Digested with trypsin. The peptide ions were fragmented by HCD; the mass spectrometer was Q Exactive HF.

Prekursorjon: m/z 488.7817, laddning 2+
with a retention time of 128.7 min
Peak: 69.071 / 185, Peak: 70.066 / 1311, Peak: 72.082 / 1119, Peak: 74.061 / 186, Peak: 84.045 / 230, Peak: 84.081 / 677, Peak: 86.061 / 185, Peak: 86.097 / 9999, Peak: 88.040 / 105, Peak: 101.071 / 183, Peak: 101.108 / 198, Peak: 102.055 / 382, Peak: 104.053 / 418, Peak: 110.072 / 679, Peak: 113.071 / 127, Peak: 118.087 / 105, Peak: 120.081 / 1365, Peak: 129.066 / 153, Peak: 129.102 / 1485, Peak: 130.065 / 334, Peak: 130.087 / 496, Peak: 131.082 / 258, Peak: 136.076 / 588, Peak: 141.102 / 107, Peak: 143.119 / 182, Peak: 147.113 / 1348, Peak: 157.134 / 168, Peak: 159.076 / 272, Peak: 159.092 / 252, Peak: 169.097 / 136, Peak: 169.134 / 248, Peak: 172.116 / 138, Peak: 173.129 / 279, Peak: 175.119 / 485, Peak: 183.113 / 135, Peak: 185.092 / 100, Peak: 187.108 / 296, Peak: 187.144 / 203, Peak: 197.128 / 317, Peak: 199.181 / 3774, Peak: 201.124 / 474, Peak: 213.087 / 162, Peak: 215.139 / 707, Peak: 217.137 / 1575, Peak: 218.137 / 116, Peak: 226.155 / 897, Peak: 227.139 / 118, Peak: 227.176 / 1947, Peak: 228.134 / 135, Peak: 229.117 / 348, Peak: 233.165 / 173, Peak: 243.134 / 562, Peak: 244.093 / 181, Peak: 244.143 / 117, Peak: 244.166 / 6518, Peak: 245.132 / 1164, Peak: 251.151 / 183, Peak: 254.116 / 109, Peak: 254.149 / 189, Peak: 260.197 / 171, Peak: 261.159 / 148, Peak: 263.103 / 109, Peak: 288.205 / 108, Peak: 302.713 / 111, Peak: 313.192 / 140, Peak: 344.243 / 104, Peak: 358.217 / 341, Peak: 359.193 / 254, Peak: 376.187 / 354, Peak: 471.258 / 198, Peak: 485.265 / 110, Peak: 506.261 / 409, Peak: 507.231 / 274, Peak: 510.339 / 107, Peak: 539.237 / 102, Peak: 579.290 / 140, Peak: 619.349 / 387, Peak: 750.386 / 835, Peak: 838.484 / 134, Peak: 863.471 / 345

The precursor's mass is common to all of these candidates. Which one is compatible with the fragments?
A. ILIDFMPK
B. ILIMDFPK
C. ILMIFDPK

C.

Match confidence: confident, 99%
Explained peaks: y1 = 147.113, y2 = 244.166, y3 = 359.193, y4 = 506.261, y5 = 619.349, y6 = 750.386, y7 = 863.471, b2 = 227.176, b3 = 358.217, y1-H2O = 129.102, y1-NH3 = 130.087, y2-H2O = 226.155, y2-NH3 = 227.139, a2 = 199.181, internal-DP-CO = 185.092, internal-DP = 213.087, internal-LM-CO = 217.137, internal-IF-CO = 233.165, internal-LM = 245.132, internal-IF = 261.159, internal-FD = 263.103, internal-IFD = 376.187, internal-MIFD = 507.231, imm(P) = 70.066, imm(K-NH3) = 84.081, imm(L/I) = 86.097, imm(D) = 88.040, imm(K) = 101.108, imm(M) = 104.053, imm(F) = 120.081